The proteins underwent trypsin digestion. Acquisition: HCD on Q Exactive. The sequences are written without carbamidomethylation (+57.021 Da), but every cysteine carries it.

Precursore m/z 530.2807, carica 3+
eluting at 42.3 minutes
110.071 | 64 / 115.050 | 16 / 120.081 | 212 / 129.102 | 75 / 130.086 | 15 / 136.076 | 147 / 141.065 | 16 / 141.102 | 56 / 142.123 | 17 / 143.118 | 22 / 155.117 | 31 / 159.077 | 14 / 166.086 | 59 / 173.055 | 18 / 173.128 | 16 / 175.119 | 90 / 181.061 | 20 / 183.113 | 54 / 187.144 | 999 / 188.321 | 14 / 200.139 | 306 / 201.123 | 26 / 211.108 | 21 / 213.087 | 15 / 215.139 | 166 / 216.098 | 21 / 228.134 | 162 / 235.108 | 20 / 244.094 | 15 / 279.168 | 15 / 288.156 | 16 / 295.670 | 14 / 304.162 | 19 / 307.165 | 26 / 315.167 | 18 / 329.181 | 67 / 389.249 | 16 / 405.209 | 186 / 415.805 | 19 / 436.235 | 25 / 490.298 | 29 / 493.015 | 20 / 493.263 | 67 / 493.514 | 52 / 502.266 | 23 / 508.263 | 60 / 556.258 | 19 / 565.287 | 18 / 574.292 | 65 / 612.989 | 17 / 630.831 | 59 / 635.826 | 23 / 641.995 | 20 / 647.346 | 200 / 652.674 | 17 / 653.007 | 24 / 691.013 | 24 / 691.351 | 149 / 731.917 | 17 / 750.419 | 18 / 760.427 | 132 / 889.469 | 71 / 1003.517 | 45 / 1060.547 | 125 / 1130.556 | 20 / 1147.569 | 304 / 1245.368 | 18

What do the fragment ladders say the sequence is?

The precursor at m/z 530.2807 with charge 3+ has a neutral mass of 1587.820 Da.

From the C-terminus, the y series, with water plus one proton (19.018) as its origin:
y1 175.119: +156.101 = R
y2 304.162: +129.043 = E
y3 405.209: +101.047 = T
y ion 647.346: +242.137 = a gap that could be E + L/I, or K + N
y ion 760.427: +113.081 = L/I
y ion 889.469: +129.042 = E
y ion 1003.517: +114.048 = N
y ion 1060.547: +57.030 = G
y ion 1147.569: +87.022 = S
Remainder from the last y ion to MH+: 441.26 = an open gap

b ladder (N-terminus first), start = proton (1.007):
b2 215.139: +214.132 = a gap that could be L/I + T
b3 329.181: +114.042 = N

Across the two ladders, b 329.181 to the complement of y 1147.569: 113.08 = L/I

Together the steps give [214.132 Da]NLSGNEL[242.137 Da]TER, with each open stretch written as its mass. Any L could be I.

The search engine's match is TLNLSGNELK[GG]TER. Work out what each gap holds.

The gap of 214.132 is TL, calculated 214.132.
The gap of 242.137 is K[GG], calculated 242.138.
Calculated mass 1587.822 Da; observed 1587.820 Da.

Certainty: 99%
Explained peaks:
* 175.119 = y1
* 304.162 = y2
* 405.209 = y3
* 647.346 = y4
* 760.427 = y5
* 889.469 = y6
* 1003.517 = y7
* 502.266 = y7(2+)
* 1060.547 = y8
* 1147.569 = y9
* 574.292 = y9(2+)
* 630.831 = y10(2+)
* 215.139 = b2
* 329.181 = b3
* 436.235 = y6-H2O(2+)
* 493.263 = y7-H2O(2+)
* 1130.556 = y9-NH3
* 565.287 = y9-H2O(2+)
* 187.144 = a2
* 173.128 = internal-LS-CO
* 183.113 = internal-LS-H2O
* 200.139 = internal-LN-CO
* 201.123 = internal-LS
* 216.098 = internal-NE-CO
* 228.134 = internal-LN
* 244.094 = internal-NE
* 315.167 = internal-NLS